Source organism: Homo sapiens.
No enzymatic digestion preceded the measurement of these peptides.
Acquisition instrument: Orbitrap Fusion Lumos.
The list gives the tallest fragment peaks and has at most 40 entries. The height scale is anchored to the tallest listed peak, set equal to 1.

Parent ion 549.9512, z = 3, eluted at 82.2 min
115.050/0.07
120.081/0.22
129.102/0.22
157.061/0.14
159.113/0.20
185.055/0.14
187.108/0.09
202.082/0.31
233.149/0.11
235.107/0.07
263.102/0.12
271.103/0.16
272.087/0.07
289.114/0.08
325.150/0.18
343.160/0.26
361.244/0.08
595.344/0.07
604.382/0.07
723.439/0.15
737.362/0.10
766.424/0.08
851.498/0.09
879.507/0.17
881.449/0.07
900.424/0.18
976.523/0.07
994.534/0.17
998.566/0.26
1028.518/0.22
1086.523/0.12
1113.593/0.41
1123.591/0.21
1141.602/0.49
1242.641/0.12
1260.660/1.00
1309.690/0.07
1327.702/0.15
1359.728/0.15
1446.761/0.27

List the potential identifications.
{"SNSVFDFQKAYKLT": "99%"}

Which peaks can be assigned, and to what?
233.149: y2
361.244: y3
595.344: y5
723.439: y6
851.498: y7
998.566: y8
1113.593: y9
1260.660: y10
1359.728: y11
1446.761: y12
202.082: b2
289.114: b3
1242.641: y10-H2O
185.055: b2-NH3
271.103: b3-H2O
272.087: b3-NH3
159.113: SV-CO internal
187.108: SV internal
235.107: AY internal
263.102: FD internal
120.081: imm F

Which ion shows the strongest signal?
The signal at m/z 1260.660 is annotated y10: the last 10 residues (FDFQKAYKLT), charge 1+.

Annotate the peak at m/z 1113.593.
m/z 1113.593 = y9; the last 9 residues (DFQKAYKLT), charge 1+.